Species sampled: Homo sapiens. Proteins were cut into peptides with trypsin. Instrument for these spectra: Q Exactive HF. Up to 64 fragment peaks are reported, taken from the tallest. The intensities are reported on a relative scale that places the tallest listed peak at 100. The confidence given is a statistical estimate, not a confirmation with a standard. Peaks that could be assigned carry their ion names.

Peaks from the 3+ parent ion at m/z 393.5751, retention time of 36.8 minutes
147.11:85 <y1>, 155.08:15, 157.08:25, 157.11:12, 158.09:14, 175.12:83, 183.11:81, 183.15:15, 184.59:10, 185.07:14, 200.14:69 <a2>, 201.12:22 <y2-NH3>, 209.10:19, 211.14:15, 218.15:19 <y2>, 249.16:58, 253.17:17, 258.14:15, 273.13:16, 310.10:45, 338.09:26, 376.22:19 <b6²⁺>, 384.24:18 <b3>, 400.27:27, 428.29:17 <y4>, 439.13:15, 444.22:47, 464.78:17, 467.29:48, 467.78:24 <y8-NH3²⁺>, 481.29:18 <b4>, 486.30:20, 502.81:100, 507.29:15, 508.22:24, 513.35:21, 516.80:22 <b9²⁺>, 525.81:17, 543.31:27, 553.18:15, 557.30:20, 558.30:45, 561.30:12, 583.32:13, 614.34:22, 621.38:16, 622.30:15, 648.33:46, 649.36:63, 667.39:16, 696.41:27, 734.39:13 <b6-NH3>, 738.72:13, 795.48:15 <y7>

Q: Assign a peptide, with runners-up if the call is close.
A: NLRPNRPLAK
Probability correct: 99%

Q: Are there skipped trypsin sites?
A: No site was missed.

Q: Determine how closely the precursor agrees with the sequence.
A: Since the calculated m/z is 393.5754, the error works out to -0.8 ppm.

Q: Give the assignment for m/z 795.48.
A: m/z 795.48 = y7; the last 7 residues (PNRPLAK), charge 1+.